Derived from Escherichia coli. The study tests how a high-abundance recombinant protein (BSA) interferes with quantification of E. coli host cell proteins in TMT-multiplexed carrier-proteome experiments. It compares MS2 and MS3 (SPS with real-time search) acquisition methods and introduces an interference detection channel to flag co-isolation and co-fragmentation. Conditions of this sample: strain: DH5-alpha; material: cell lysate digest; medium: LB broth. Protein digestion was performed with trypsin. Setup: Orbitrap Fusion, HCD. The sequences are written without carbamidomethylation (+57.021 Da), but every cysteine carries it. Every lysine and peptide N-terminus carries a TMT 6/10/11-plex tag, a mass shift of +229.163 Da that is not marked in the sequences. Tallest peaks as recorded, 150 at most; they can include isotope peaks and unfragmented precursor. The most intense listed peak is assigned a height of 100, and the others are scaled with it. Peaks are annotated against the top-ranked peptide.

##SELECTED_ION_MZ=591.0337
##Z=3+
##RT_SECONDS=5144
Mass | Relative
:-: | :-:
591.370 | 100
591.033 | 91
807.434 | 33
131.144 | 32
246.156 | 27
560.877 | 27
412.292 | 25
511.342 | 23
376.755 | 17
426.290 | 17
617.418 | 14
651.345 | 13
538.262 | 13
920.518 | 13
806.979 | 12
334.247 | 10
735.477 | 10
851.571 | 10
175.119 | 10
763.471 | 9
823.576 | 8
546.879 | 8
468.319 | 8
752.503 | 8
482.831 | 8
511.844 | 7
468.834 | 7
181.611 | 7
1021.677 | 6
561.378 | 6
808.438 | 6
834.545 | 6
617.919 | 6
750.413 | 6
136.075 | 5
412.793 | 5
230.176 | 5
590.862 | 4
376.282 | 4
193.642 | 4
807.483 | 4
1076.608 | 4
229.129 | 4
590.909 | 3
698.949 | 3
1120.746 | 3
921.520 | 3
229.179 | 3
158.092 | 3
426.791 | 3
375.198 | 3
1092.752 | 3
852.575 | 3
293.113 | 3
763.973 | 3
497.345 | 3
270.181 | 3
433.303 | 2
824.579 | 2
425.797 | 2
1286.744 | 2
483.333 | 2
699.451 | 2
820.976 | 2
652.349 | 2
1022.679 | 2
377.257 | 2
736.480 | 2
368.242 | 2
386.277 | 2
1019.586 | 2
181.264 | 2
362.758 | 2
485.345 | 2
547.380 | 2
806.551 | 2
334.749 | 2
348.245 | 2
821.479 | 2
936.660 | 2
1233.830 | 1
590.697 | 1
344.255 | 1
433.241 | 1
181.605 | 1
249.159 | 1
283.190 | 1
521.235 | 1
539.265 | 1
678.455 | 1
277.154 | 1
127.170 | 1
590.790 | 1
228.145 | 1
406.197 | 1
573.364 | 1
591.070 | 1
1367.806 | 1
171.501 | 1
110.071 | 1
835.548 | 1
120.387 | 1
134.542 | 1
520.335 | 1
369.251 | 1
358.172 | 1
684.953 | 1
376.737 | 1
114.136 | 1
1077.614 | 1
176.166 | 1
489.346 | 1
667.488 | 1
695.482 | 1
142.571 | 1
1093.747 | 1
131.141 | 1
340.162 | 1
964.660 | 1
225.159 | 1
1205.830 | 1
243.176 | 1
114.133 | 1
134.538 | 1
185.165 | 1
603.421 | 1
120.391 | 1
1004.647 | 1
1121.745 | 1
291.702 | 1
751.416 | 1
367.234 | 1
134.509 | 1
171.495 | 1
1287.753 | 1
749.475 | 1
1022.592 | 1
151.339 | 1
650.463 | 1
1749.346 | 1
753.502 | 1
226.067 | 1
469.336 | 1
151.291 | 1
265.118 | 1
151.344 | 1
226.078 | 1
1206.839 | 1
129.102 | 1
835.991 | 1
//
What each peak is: 175.119: y1+ +R; 246.156: y2+ +A; 375.198: y3+ +E; 538.262: y4+ +Y; 651.345: y5+ +I; 750.413: y6+ +V; 807.434: y7+ +G; 920.518: y8+ +I; 1019.586: y9+ +V; 1076.608: y10+ +G; 1286.744: y12+ +PL; 386.277: b1+ +R; 193.642: b1++; 485.345: b2+ +V; 243.176: b2++; 291.702: b3++ +P; 695.482: b4+ +L; 348.245: b4++; 752.503: b5+ +G; 376.755: b5++; 851.571: b6+ +V; 426.290: b6++; 964.660: b7+ +I; 482.831: b7++; 1021.677: b8+ +G; 511.342: b8++; 1120.746: b9+ +V; 560.877: b9++; 1233.830: b10+ +I; 617.418: b10++; 698.949: b11++ +Y; 763.471: b12++ +E; 158.092: y1-NH3+; 228.145: y2-H2O+; 229.129: y2-NH3+; 358.172: y3-NH3+; 521.235: y4-NH3+; 1367.806: y13-H2O+; 468.319: b2-NH3+; 283.190: b3-NH3++; 678.455: b4-NH3+; 735.477: b5-NH3+; 368.242: b5-NH3++; 834.545: b6-NH3+; 1004.647: b8-NH3+; 667.488: a4+; 823.576: a6+; 936.660: a7+; 1092.752: a9+; 1205.830: a10+; 591.033: precursor+++; 249.159: internal IY-CO; 265.118: internal YE-CO; 270.181: internal LGV; 277.154: internal IY; 293.113: internal YE; 367.234: internal VPLG; 369.251: internal VIGV; 406.197: internal IYE; 136.075: imm. Y; 131.141: tag reporter; 131.144: tag reporter; 377.257: b5++ 13C; 426.791: b6++ 13C; 483.333: b7++ 13C; 511.844: b8++ 13C; 539.265: y4+ 13C; 561.378: b9++ 13C; 591.370: precursor+++ 13C; 617.919: b10++ 13C; 652.349: y5+ 13C; 699.451: b11++ 13C; 736.480: b5-NH3+ 13C; 751.416: y6+ 13C; 753.502: b5+ 13C; 763.973: b12++ 13C; 808.438: y7+ 13C; 824.579: a6+ 13C; 835.548: b6-NH3+ 13C; 852.575: b6+ 13C; 921.520: y8+ 13C; 1022.679: b8+ 13C; 1077.614: y10+ 13C; 1093.747: a9+ 13C; 1121.745: b9+ 13C; 1206.839: a10+ 13C; 1287.753: y12+ 13C
Proposed sequence: RVPLGVIGVIYEAR, 0.99
PTMs: only the fixed ones; Formula: C79[13C]4H140N21[15N]O20; Calculated monoisotopic mass: 1770.0719 Da; Bonds covered: 13 of 13; Source protein: Gamma-glutamyl phosphate reductase (proA, Q8X7N4); Position in protein: 109-122; Organism: Escherichia coli